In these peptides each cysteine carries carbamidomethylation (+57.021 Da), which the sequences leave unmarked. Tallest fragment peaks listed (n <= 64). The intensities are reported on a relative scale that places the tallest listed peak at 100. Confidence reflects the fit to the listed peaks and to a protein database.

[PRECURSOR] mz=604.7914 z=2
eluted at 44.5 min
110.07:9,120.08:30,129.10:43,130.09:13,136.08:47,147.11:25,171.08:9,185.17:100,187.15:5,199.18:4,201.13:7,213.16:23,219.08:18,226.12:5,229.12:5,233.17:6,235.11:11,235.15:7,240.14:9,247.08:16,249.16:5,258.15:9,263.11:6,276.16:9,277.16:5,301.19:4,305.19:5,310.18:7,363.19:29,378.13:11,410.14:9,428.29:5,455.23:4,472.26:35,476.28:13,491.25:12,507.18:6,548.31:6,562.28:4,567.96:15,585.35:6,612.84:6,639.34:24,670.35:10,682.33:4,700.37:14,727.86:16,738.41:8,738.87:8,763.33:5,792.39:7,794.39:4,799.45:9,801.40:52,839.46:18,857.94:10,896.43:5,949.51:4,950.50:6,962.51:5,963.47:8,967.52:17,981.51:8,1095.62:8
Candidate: DMYVDIPGNGK
How sure: confident, 99%
Formula: C52H81N13O18S | Mass error: +11.5 ppm | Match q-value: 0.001 | From protein: Regulatory protein MsrR (RAK27_04420, A0AAW9K3S3) | Location: 106-116 | Taxon: Carnobacterium maltaromaticum | Measured neutral mass: 1207.568 Da | Order taken from the database: D1-M2, P7-G10
Marked peaks: 147.11 (y1) | 472.26 (y5) | 585.35 (y6) | 700.37 (y7) | 799.45 (y8) | 962.51 (y9) | 247.08 (b2) | 410.14 (b3) | 129.10 (y1-H2O) | 130.09 (y1-NH3) | 455.23 (y5-NH3) | 219.08 (a2) | 491.25 (internal-YVDI) | 136.08 (Imm-Y)

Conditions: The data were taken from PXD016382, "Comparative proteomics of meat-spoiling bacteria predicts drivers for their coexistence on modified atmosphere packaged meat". The sample: material: bacterial cells; medium: meat simulation medium; time: exponential growth phase. The sample was digested using trypsin. For these measurements the instrument was Q Exactive HF-X and fragmentation was done by HCD.